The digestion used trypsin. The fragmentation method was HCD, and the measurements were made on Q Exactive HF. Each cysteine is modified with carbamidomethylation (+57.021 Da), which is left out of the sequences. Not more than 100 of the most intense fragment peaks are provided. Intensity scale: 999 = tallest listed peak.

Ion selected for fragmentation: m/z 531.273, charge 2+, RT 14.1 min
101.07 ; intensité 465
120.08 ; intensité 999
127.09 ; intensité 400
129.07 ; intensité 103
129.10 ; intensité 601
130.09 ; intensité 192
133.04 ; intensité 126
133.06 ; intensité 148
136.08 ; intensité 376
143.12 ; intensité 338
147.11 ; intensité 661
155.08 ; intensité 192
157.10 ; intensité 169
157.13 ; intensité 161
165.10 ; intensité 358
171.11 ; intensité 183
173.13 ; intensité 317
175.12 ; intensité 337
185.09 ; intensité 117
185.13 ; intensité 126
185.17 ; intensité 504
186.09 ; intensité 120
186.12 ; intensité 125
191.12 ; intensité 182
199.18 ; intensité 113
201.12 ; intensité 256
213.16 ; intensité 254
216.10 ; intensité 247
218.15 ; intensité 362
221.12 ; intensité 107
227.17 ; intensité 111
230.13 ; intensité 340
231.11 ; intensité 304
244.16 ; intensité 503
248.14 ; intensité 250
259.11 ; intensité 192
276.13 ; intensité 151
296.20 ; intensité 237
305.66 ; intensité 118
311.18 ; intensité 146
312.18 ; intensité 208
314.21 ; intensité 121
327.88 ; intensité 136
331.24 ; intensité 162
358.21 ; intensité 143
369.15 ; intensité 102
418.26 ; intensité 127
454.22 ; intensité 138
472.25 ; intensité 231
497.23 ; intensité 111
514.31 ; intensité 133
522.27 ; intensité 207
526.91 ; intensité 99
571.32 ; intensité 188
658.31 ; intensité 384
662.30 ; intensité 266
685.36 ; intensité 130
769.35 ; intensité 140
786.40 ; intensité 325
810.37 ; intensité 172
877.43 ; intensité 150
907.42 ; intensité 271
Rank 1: QFTNVNNPK
How sure: 99%
Calculated mass: 1060.5302 Da
Intensity explained: 35%
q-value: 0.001
Specificity: one end was not made by the enzyme
Matched peaks: a_1 at 101.07, F immonium at 120.08, y_1-H2O at 129.10, y_1-NH3 at 130.09, y_1 at 147.11, y_2 at 244.16, a_2 at 248.14, b_2-NH3 at 259.11, b_2 at 276.13, y_3 at 358.21, y_4 at 472.25, parent-H2O²⁺ at 522.27, y_5 at 571.32, y_6 at 685.36, y_7 at 786.40